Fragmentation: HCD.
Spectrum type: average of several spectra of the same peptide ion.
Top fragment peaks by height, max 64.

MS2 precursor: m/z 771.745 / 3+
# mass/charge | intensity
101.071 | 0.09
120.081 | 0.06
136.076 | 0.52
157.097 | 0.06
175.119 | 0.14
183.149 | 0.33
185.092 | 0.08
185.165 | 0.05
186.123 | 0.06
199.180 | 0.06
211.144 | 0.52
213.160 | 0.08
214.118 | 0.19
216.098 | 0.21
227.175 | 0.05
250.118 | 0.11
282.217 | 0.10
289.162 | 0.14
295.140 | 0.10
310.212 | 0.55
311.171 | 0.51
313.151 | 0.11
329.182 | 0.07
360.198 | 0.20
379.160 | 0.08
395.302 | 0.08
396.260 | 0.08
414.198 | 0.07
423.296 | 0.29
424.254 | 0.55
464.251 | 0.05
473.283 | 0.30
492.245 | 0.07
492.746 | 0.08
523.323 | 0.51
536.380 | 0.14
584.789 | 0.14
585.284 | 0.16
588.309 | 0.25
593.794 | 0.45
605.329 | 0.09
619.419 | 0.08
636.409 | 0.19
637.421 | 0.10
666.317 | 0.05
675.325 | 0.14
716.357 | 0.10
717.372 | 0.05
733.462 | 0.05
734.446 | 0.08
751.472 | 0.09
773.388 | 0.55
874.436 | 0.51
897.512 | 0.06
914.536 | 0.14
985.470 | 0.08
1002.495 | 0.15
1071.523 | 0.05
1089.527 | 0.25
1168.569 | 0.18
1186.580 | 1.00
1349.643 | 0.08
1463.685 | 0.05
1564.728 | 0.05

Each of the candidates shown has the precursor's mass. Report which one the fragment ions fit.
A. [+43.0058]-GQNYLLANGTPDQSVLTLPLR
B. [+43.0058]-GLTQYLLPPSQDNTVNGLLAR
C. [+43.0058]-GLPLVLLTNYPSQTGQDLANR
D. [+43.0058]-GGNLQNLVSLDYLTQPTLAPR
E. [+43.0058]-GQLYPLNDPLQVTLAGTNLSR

C: [+43.0058]-GLPLVLLTNYPSQTGQDLANR. Count the b and y ions that match: 1 for A, 2 for B, 20 for C, 1 for D and 1 for E.

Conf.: 99%
Annotation: 101.071 (imm. Q); 136.076 (imm. Y); 157.097 (int(PS-CO)); 175.119 (y1); 183.149 (int(LP-CO)); 185.092 (int(PS)); 185.165 (int(LV-CO)); 186.123 (a2); 199.180 (int(LL-CO)); 211.144 (int(LP)); 213.160 (int(LV)); 214.118 (b2); 216.098 (int(TN)); 227.175 (int(LL)); 289.162 (y2); 295.140 (int(PSQ-H2O)); 310.212 (int(PLV)); 311.171 (b3); 313.151 (int(PSQ)); 329.182 (int(LTN)); 360.198 (y3); 379.160 (int(TNY)); 396.260 (a4); 414.198 (int(PSQT)); 423.296 (int(LPLV)); 424.254 (b4); 473.283 (y4); 492.245 (int(LTNY)); 492.746 (y9-H2O++); 523.323 (b5); 536.380 (int(PLVLL)); 584.789 (y11-H2O++); 585.284 (y11-NH3++); 588.309 (y5); 593.794 (y11++); 636.409 (b6); 637.421 (int(PLVLLT)); 666.317 (y12-H2O++); 675.325 (y12++); 773.388 (y7); 874.436 (y8); 985.470 (y9-NH3); 1002.495 (y9); 1071.523 (y10-H2O); 1089.527 (y10); 1168.569 (y11-H2O); 1186.580 (y11); 1349.643 (y12); 1463.685 (y13); 1564.728 (y14)